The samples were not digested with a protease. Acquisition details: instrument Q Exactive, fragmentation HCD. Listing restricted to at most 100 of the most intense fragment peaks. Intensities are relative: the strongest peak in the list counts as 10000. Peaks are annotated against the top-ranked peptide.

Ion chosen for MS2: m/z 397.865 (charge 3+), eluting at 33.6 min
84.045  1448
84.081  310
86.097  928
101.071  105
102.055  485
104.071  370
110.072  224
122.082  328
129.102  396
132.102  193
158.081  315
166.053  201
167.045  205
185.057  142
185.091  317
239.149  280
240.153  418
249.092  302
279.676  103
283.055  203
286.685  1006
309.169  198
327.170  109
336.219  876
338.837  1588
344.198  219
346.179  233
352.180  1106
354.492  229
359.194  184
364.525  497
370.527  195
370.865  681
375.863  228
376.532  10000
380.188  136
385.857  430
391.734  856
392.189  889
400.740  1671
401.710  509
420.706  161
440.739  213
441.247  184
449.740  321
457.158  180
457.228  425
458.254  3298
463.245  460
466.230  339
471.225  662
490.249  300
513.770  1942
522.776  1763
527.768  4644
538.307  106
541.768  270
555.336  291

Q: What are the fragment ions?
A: y1 = 132.10, y4^2 = 286.69, y5^2 = 336.22, y6^2 = 400.74, y7^2 = 458.25, y8^2 = 522.78, y4-NH3 = 555.34, y6-H2O^2 = 391.73, y7-NH3^2 = 449.74, y8-H2O^2 = 513.77, b4-CH4SO = 457.16, a2 = 249.09, precursor-CH4SO^3 = 376.53, precursor-NH3^3 = 392.19, E-H2O immonium = 84.05, L/I immonium = 86.10, Q immonium = 101.07, E immonium = 102.06

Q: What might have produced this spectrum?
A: M[Oxidation]EDEVQRRL
Match probability: 99%

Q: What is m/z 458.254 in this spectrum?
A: Assignment for m/z 458.254: y7^2, i.e. the last 7 residues (DEVQRRL), charge 2+.

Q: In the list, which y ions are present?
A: y1, y4, y5, y6, y7 and y8.

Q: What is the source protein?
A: Phenylalanine--tRNA ligase alpha subunit (FARSA, Q9Y285), residues 132 to 140.